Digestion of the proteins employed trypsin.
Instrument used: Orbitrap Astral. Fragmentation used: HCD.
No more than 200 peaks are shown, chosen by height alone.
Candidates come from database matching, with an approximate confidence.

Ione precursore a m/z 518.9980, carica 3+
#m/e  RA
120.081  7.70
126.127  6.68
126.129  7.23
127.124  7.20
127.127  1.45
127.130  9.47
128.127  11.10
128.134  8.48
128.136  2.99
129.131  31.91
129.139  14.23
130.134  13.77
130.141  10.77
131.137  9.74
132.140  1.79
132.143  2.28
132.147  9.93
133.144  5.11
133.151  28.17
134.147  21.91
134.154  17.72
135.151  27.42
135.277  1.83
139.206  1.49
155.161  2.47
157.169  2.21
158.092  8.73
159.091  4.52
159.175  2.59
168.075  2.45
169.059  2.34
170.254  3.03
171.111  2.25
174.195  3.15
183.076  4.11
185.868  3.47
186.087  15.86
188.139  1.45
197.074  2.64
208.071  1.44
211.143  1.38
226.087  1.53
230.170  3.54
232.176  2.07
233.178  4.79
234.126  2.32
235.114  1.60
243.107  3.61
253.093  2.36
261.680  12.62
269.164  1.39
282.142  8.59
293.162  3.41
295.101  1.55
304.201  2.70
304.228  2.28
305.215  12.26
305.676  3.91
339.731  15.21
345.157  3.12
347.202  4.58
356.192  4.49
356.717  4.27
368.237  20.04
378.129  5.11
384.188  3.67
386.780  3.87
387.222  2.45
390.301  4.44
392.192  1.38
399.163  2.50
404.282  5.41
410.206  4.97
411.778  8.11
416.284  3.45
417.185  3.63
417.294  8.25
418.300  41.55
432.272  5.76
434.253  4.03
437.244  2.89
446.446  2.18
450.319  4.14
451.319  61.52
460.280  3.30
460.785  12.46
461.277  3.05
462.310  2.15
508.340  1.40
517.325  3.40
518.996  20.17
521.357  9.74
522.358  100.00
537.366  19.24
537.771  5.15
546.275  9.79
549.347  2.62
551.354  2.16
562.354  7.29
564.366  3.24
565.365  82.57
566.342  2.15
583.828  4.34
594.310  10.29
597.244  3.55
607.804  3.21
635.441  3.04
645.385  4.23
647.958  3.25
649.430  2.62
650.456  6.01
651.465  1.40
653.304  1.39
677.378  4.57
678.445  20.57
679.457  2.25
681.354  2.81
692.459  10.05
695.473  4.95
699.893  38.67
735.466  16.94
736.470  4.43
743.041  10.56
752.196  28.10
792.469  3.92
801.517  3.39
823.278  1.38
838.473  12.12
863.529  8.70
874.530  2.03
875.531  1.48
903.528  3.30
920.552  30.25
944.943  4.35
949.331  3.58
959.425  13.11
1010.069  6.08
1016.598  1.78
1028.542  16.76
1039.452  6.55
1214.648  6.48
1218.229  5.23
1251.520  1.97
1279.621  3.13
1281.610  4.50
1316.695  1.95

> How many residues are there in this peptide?
Residue count: 9.

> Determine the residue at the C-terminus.
K = lysine.

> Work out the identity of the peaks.
120.081 = imm. F; 126.127 = reporter; 126.129 = reporter; 127.124 = reporter; 127.127 = reporter; 127.130 = reporter; 128.127 = reporter; 128.134 = reporter; 128.136 = reporter; 129.131 = reporter; 129.139 = reporter; 130.134 = reporter; 130.141 = reporter; 131.137 = reporter; 132.140 = reporter; 132.143 = reporter; 132.147 = reporter; 133.144 = reporter; 133.151 = reporter; 134.147 = reporter; 134.154 = reporter; 135.151 = reporter; 158.092 = GQ-CO internal; 171.111 = LG internal; 186.087 = GQ internal; 243.107 = GQG internal; 261.680 = y2++; 305.215 = intact tag; 356.192 = LGQG internal; 390.301 = a1; 418.300 = b1; 451.319 = y1; 518.996 = precursor+++; 522.358 = y2; 537.366 = a2; 565.365 = b2; 635.441 = y3; 650.456 = a3; 651.465 = a3 iso1; 678.445 = b3; 692.459 = y4; 735.466 = b4; 736.470 = b4 iso1; 863.529 = b5; 903.528 = b6-NH3; 920.552 = b6; 1016.598 = b7-NH3

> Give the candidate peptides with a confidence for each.
- [+304.2071]-LFLGQGLAK[+304.2071] (0.99)

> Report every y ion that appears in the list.
y1, y2, y3 and y4.